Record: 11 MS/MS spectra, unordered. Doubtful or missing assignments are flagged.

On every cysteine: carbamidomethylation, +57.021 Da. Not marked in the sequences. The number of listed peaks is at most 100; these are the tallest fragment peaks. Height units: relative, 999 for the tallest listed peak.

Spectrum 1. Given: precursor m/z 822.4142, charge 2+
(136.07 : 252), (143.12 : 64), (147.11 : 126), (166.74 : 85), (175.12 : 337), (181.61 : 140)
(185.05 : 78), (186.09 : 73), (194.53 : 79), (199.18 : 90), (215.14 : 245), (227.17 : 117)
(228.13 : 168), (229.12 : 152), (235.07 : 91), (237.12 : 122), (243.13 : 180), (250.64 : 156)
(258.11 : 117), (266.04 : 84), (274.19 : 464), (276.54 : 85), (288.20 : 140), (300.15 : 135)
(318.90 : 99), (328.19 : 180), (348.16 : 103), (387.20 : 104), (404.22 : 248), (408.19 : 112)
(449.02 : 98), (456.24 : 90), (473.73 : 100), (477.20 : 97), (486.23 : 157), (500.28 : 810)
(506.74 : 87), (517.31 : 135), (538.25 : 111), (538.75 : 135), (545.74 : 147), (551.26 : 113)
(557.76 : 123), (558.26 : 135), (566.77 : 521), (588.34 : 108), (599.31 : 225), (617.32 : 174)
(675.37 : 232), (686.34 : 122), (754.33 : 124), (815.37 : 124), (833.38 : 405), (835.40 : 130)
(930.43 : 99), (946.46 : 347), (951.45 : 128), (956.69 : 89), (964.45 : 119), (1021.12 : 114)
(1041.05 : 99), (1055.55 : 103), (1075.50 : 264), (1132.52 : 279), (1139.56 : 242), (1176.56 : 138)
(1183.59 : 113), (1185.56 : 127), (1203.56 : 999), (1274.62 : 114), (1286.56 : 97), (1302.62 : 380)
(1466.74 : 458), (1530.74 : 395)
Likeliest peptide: no confident match

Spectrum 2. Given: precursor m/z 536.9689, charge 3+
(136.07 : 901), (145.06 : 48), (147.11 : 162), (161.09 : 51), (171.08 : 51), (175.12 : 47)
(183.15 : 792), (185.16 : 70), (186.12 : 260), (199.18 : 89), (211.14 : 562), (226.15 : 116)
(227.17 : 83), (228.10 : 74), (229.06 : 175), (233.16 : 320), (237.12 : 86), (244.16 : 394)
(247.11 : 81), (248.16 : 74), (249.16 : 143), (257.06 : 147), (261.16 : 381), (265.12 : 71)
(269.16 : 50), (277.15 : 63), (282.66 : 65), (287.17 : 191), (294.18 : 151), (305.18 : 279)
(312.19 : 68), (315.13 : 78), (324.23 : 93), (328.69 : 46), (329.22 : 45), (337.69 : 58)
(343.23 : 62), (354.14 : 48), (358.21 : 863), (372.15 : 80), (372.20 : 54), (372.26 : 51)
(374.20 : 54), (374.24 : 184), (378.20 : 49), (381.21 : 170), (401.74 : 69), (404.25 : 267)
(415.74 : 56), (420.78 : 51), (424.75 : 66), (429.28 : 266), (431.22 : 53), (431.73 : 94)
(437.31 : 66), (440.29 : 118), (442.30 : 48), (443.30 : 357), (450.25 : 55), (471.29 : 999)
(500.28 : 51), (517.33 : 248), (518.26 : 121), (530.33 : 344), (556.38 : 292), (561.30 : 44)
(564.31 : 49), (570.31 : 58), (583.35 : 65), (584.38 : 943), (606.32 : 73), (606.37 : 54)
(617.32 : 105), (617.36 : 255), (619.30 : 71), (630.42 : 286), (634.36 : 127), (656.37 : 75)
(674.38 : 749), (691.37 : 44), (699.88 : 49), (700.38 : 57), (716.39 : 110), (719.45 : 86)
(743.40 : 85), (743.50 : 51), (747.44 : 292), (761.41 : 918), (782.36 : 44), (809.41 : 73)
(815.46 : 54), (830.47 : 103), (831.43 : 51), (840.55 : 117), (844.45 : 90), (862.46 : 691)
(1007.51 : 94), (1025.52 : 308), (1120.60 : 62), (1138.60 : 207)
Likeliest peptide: no confident match

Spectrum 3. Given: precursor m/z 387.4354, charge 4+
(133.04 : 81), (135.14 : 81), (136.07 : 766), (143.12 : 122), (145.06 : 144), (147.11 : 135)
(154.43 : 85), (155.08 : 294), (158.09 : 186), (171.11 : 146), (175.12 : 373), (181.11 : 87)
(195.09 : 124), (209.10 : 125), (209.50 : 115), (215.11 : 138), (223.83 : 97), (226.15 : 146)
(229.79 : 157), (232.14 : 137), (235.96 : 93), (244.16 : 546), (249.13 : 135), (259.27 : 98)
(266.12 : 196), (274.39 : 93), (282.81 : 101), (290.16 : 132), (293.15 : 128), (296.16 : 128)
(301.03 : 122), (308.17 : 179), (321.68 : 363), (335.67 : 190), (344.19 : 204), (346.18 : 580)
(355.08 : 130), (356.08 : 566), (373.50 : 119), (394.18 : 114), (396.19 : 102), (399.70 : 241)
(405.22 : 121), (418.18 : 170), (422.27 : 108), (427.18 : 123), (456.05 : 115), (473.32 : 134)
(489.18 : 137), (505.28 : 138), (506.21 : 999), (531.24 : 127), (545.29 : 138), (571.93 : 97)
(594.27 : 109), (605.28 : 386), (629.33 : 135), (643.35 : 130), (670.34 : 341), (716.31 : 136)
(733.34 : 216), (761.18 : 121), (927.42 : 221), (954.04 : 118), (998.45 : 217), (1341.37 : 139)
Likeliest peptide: not identified

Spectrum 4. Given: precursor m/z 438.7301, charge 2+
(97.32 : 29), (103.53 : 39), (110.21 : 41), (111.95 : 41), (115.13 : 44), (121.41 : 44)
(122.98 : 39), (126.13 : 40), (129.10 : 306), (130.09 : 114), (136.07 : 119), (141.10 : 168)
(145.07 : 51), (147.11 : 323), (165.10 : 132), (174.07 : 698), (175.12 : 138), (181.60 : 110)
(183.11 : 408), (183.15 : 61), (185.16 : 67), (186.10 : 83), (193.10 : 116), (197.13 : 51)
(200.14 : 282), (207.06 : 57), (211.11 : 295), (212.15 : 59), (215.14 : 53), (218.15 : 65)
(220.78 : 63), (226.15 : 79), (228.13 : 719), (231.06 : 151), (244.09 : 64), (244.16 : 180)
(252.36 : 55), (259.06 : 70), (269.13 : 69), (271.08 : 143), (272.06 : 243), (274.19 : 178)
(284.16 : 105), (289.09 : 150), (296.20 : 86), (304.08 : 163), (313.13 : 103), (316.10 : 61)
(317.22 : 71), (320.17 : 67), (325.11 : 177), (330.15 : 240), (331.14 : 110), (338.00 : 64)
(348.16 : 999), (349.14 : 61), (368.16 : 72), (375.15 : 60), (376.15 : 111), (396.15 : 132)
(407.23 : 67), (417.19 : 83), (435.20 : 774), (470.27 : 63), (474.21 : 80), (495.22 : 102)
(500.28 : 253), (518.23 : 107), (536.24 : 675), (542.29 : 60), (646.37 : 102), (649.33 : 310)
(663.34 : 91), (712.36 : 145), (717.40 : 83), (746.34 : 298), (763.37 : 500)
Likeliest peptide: unidentified

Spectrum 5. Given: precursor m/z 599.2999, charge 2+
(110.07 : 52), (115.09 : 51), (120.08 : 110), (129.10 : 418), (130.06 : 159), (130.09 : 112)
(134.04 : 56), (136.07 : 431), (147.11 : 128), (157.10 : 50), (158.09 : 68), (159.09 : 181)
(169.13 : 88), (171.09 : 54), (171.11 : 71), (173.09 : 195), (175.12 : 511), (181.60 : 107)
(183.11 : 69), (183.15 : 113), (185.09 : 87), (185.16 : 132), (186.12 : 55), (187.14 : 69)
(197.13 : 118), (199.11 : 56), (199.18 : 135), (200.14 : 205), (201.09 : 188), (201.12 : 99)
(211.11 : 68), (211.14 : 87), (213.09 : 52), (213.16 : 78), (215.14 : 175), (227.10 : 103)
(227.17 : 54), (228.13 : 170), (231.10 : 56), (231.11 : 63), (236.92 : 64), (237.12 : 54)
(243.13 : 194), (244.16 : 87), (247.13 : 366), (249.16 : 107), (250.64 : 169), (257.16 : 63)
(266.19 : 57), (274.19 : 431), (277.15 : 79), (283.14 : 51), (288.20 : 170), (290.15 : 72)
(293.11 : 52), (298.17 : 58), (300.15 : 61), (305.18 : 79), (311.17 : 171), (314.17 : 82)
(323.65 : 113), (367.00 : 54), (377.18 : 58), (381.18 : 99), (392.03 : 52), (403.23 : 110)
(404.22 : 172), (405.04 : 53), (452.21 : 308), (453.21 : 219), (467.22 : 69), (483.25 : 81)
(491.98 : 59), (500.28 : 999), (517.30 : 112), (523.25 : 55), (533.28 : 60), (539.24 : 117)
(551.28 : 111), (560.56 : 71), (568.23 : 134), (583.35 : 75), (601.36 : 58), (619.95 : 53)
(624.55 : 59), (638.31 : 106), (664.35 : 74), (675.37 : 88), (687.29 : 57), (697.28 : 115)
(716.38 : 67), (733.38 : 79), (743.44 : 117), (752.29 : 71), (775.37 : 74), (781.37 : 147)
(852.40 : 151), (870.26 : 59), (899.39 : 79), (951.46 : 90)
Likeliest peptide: no confident match

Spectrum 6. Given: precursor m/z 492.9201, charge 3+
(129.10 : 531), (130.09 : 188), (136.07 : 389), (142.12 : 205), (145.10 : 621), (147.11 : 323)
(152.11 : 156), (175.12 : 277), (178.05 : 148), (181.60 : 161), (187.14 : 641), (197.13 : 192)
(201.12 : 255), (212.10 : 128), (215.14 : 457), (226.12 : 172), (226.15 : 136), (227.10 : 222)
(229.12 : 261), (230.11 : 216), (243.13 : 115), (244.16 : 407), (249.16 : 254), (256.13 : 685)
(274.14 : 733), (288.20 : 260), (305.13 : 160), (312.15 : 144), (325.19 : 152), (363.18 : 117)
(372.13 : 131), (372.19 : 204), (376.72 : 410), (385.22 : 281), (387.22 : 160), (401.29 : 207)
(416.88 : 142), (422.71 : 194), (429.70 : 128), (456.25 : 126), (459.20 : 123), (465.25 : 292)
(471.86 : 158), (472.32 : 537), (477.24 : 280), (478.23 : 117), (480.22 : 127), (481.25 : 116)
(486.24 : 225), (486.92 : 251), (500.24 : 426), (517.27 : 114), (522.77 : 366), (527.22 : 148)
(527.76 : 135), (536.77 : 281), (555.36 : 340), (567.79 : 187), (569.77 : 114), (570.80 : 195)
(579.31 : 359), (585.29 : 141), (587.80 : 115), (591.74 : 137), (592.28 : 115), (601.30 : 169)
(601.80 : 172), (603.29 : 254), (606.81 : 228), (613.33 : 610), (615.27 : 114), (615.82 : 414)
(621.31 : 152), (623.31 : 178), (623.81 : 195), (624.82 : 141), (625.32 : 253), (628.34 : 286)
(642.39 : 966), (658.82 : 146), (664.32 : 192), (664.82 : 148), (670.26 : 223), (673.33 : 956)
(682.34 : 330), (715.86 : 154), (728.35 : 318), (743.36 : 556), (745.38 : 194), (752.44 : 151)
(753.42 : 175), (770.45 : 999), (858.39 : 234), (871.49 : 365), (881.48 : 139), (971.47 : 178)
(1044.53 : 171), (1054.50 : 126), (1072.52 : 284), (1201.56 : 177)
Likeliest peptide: not identified

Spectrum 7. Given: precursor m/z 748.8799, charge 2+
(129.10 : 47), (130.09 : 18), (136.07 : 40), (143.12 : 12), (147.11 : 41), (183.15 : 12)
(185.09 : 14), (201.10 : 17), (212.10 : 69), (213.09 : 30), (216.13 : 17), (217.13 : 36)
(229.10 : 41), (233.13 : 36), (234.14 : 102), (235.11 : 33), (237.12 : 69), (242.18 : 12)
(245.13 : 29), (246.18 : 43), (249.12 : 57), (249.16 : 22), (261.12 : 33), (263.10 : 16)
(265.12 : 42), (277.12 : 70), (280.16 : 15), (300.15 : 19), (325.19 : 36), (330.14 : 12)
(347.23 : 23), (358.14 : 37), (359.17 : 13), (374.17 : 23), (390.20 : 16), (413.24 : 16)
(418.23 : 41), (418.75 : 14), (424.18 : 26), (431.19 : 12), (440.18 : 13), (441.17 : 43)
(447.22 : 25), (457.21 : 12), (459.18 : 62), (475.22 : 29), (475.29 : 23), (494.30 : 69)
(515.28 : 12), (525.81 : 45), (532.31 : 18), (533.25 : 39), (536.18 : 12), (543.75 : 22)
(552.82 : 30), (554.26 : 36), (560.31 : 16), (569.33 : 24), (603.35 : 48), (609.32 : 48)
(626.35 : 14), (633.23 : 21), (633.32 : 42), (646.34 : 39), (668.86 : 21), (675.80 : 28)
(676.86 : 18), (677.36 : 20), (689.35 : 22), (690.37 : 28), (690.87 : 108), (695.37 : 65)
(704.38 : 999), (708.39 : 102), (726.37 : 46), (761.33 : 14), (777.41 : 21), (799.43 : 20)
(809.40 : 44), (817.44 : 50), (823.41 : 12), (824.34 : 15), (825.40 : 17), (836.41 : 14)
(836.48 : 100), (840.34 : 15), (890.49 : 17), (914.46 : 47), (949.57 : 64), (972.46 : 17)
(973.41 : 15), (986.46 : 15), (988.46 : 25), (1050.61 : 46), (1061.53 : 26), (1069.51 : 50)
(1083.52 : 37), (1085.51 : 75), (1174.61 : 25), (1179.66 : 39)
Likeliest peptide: unknown

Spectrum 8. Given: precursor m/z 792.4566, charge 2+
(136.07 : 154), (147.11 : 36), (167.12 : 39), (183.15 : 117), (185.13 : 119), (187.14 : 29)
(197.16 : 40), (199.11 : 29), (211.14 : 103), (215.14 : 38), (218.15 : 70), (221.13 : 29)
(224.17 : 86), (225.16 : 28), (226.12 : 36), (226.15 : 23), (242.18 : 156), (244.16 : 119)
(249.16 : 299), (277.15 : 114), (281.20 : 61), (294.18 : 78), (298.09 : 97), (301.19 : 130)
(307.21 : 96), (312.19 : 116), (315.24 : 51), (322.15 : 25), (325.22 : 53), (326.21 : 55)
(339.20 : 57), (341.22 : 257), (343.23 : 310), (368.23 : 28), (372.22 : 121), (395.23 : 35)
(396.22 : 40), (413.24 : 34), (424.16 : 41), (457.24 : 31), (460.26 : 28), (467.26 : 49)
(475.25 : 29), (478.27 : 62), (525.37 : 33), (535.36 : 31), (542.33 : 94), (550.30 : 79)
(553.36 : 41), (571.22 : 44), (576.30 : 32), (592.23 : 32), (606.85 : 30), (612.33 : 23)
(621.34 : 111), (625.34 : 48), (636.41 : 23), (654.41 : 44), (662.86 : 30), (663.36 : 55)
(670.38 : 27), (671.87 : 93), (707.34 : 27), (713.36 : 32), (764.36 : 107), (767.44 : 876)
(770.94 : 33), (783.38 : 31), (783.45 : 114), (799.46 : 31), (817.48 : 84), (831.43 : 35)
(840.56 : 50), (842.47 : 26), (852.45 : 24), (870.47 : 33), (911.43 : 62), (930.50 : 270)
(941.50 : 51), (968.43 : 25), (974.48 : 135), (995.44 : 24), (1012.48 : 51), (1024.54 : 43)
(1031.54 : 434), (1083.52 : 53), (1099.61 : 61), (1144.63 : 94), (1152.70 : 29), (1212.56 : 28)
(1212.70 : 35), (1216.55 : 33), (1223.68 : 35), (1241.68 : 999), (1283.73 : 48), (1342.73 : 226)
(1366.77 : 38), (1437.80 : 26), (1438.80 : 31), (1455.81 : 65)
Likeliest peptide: no peptide assigned

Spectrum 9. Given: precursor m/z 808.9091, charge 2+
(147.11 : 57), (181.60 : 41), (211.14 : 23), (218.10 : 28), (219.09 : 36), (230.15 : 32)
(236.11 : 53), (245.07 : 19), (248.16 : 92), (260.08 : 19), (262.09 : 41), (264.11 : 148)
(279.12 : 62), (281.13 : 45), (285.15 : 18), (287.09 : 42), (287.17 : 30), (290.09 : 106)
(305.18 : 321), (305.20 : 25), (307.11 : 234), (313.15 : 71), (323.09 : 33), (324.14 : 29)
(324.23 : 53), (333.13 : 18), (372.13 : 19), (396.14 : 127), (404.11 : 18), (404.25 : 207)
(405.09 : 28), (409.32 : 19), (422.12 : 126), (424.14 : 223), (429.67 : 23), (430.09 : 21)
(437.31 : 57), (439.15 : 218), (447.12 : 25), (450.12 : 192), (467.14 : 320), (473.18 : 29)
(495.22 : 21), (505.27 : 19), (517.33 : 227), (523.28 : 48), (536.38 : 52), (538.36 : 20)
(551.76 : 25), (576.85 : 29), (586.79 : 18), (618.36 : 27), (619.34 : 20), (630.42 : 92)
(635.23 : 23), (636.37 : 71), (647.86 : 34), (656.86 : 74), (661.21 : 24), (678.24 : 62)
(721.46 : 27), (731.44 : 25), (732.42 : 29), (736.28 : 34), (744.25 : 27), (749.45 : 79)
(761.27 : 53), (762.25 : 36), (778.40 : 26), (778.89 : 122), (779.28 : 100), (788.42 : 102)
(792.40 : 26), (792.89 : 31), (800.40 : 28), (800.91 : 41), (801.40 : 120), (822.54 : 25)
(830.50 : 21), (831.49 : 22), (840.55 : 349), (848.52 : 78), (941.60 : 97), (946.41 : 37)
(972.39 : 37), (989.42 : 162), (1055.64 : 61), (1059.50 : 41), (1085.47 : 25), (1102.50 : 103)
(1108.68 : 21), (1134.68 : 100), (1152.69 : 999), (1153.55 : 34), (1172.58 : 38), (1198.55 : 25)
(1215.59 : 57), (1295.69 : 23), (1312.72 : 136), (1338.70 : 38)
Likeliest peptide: no peptide assigned

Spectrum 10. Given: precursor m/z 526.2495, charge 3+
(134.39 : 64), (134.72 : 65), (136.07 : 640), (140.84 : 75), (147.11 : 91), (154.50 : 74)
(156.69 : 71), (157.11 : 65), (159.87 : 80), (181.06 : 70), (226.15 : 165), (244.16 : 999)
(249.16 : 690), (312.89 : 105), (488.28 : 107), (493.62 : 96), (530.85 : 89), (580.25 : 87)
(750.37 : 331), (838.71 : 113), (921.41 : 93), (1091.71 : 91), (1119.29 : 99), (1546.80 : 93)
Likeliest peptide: unidentified

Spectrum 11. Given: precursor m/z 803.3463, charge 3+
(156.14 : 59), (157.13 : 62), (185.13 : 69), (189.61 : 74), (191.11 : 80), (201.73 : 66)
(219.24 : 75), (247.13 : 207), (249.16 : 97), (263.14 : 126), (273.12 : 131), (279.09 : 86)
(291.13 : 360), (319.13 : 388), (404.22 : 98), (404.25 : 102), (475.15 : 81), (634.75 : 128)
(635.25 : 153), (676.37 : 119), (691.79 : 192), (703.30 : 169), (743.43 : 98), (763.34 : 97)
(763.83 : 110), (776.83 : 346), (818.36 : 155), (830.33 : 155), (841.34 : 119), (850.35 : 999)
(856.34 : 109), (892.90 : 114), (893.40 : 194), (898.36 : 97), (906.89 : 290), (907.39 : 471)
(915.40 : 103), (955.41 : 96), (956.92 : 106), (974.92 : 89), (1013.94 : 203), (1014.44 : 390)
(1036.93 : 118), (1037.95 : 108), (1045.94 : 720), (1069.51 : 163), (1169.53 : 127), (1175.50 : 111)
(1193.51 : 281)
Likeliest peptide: no reliable match

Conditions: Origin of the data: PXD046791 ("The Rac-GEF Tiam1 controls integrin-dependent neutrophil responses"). Sample species: Mus musculus. Sample conditions: material: neutrophils; treatment: fMLP; bait GST-Rac1-G15A; extract: GST-Rac1-G15A pull-down, high-pH reversed-phase fractions. Enzyme used for proteolysis: trypsin. Precursors were fragmented using HCD; instrument: Orbitrap Fusion Lumos.